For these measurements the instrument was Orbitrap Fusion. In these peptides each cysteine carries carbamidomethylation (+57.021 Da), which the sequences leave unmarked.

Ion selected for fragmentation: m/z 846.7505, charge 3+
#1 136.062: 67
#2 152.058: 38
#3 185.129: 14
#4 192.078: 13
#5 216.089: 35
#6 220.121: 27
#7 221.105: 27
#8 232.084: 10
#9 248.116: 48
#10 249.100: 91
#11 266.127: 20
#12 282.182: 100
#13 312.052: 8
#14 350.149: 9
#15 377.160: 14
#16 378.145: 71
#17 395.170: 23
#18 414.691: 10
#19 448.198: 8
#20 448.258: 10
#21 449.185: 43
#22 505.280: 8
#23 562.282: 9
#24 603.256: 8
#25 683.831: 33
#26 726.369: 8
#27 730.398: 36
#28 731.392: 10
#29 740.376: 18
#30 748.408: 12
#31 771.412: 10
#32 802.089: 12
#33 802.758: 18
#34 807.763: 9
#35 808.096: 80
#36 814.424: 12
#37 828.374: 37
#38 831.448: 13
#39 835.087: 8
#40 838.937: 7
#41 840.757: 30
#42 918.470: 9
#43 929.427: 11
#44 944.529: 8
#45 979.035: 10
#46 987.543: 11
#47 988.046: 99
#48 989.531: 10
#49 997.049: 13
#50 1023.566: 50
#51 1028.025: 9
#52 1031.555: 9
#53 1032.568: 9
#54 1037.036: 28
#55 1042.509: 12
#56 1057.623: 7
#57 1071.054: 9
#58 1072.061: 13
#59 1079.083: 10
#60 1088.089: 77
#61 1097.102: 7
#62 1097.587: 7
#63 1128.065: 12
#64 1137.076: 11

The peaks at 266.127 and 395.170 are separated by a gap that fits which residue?
Delta = 129.043; match: glutamate (E) (residue mass 129.043).

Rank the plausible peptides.
QHEAPSNR[+10.0083]PLNELLTPQGPS[+79.9663]PR[+10.0083] 99%

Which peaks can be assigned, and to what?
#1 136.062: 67 [?]
#2 152.058: 38 [?]
#3 185.129: 14 [y(1)]
#4 192.078: 13 [?]
#5 216.089: 35 [y(3)-H2O^2+]
#6 220.121: 27 [?]
#7 221.105: 27 [?]
#8 232.084: 10 [?]
#9 248.116: 48 [b(2)-H2O]
#10 249.100: 91 [b(2)-NH3]
#11 266.127: 20 [b(2)]
#12 282.182: 100 [y(2)]
#13 312.052: 8 [?]
#14 350.149: 9 [?]
#15 377.160: 14 [b(3)-H2O]
#16 378.145: 71 [b(3)-NH3]
#17 395.170: 23 [b(3)]
#18 414.691: 10 [y(7)^2+]
#19 448.198: 8 [b(4)-H2O]
#20 448.258: 10 [y(4)-H3PO4]
#21 449.185: 43 [y(3)]
#22 505.280: 8 [y(5)-H3PO4]
#23 562.282: 9 [b(10)-NH3^2+]
#24 603.256: 8 [y(5)]
#25 683.831: 33 [b(12)-NH3^2+]
#26 726.369: 8 [?]
#27 730.398: 36 [y(7)-H3PO4]
#28 731.392: 10 [y(7)-H3PO4 13C]
#29 740.376: 18 [b(13)-NH3^2+]
#30 748.408: 12 [?]
#31 771.412: 10 [?]
#32 802.089: 12 [?]
#33 802.758: 18 [?]
#34 807.763: 9 [?]
#35 808.096: 80 [?]
#36 814.424: 12 [?]
#37 828.374: 37 [y(7)]
#38 831.448: 13 [y(8)-H3PO4]
#39 835.087: 8 [?]
#40 838.937: 7 [?]
#41 840.757: 30 [p-H2O^3+]
#42 918.470: 9 [?]
#43 929.427: 11 [y(8)]
#44 944.529: 8 [y(9)-H3PO4]
#45 979.035: 10 [?]
#46 987.543: 11 [?]
#47 988.046: 99 [y(18)-H3PO4^2+]
#48 989.531: 10 [?]
#49 997.049: 13 [?]
#50 1023.566: 50 [y(19)-H3PO4^2+]
#51 1028.025: 9 [y(18)-H2O^2+]
#52 1031.555: 9 [?]
#53 1032.568: 9 [?]
#54 1037.036: 28 [y(18)^2+]
#55 1042.509: 12 [y(9)]
#56 1057.623: 7 [y(10)-H3PO4]
#57 1071.054: 9 [?]
#58 1072.061: 13 [?]
#59 1079.083: 10 [?]
#60 1088.089: 77 [y(20)-H3PO4^2+]
#61 1097.102: 7 [?]
#62 1097.587: 7 [?]
#63 1128.065: 12 [y(20)-H2O^2+]
#64 1137.076: 11 [y(20)^2+]

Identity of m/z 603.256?
m/z 603.256 represents y(5), namely the last 5 residues (GPSPR), charge 1+.

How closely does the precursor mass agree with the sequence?
Calc. m/z 846.7503, error +0.2 ppm.